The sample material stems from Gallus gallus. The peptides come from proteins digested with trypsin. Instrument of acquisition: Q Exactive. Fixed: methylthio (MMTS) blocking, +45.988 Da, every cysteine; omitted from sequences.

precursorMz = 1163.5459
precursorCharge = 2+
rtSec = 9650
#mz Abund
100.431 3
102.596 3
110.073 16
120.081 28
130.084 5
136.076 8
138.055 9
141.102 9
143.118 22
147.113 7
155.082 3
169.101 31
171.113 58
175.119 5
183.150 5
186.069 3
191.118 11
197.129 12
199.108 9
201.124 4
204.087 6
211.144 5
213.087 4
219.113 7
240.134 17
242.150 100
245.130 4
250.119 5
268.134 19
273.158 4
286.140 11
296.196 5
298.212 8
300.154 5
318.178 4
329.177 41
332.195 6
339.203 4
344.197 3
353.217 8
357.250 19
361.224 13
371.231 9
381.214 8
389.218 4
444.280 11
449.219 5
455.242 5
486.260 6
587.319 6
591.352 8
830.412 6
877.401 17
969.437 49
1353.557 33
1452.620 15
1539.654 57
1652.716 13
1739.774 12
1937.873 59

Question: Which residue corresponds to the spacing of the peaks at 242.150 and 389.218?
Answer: Spacing 147.068 -> phenylalanine (F), residue mass 147.068.

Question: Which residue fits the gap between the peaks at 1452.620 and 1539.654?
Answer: The residue matching the gap of 87.034 is serine (S), residue mass 87.032.

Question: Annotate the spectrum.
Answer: y1 +K = 147.113; y3 +PL = 357.250; y4 +S = 444.280; y5 +F = 591.352; y7 +CH = 877.401; y11 = 1353.557; y12 +V = 1452.620; y13 +S = 1539.654; y15 +SI = 1739.774; y17 +PT = 1937.873; y17²⁺ = 969.437; b2 +GI = 171.113; b3 +A = 242.150; b4 +F = 389.218; b6 +PT = 587.319; y1-NH3 = 130.084; a2 = 143.118; a4 = 361.224; int PL-CO = 183.150; int AF-CO = 191.118; int PT = 199.108; int SI = 201.124; int PL = 211.144; int AF = 219.113; int FP = 245.130; int PTS = 286.140; int IAF = 332.195; H immonium = 110.073; F immonium = 120.081

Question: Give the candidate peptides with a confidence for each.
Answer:
1. GIAFPTSISVNNCVCHFSPLK - secure